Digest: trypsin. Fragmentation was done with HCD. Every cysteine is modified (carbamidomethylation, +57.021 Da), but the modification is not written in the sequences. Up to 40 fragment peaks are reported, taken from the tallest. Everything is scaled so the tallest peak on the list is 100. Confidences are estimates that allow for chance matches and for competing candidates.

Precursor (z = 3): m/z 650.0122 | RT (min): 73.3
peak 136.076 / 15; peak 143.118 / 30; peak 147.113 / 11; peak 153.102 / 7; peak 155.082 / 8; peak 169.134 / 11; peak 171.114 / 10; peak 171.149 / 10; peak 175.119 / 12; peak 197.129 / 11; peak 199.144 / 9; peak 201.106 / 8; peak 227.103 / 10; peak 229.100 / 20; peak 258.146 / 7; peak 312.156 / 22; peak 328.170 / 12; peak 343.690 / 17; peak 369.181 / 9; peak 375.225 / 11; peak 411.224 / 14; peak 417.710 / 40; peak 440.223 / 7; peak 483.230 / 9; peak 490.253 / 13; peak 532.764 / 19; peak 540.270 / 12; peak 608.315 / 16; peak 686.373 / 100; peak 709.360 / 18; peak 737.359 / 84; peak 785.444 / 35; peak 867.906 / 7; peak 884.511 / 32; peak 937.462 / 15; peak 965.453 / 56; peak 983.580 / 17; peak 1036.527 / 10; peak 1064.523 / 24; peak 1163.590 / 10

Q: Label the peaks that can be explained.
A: 686.373 y6 | 737.359 b7 | 965.453 b9 | 417.710 b8++ | 785.444 y7 | 884.511 y8 | 1064.523 b10 | 312.156 int PVD | 229.100 int PM | 532.764 b10++ | 709.360 a7 | 343.690 y6++ | 983.580 y9 | 608.315 b6 | 937.462 a9 | 411.224 int VPVD | 490.253 y4 | 328.170 int PMV | 540.270 int PVDVE | 147.113 y1 | 169.134 int VP-CO | 197.129 int VP | 375.225 y3 | 1036.527 a10 | 1163.590 b11 | 227.103 int PE | 171.149 int VV-CO | 199.144 int VV | 369.181 b7++ | 483.230 b9++ | 201.106 int PM-CO | 155.082 int GP | 258.146 y2-H2O | 440.223 b4

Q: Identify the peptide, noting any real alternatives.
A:
1. RPEGPAEPMVVVPVDVEK (99%)

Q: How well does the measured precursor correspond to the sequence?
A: By calculation the m/z is 650.0118, which means an error of +0.6 ppm.